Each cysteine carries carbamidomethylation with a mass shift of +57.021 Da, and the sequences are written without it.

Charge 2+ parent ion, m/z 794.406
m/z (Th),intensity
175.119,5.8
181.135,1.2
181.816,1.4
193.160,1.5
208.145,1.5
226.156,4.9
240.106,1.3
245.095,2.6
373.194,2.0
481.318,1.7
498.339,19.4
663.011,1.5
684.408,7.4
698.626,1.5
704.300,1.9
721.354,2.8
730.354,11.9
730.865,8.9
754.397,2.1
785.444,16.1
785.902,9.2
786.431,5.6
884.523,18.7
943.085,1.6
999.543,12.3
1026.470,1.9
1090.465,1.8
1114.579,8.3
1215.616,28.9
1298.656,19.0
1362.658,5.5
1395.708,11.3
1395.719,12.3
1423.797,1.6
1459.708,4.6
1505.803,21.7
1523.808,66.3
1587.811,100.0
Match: KPM[Oxidation]TDDVTGEPLIR - very high, 99%
Modified residues: oxidation on M3; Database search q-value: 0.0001; Precursor neutral mass: 1586.797 Da; Residues whose order the peaks leave open: G9-E10, P11-I13
Matched peaks: 1587.811 precursor | 1215.616 y11 | 498.339 y4 | 1298.656 y12-CH4SO | 884.523 y8 | 785.444 y7 | 999.543 y9 | 730.354 y13^2+ | 1395.708 b13-H2O | 785.902 precursor-NH3^2+ | 1114.579 y10 | 684.408 y6 | 175.119 y1 | 1362.658 y12 | 226.156 b2 | 1459.708 y13 | 721.354 y13-H2O^2+ | 245.095 internal PM[Oxidation] | 373.194 b3 | 704.300 b6 | 1026.470 b10-CH4SO | 1090.465 b10 | 481.318 y4-NH3 | 208.145 b2-H2O

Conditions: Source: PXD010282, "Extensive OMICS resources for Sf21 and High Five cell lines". Species listed for the study: Spodoptera frugiperda and Trichoplusia ni. The sample: strain: High Five; material: cells; extract: tryptic peptides, high pH reversed-phase prefractionated; method: MaxQuant Andromeda peak list, HCD FTMS. Protease used: trypsin. Fragment peaks have been charge-reduced to 1+ wherever their charge could be determined.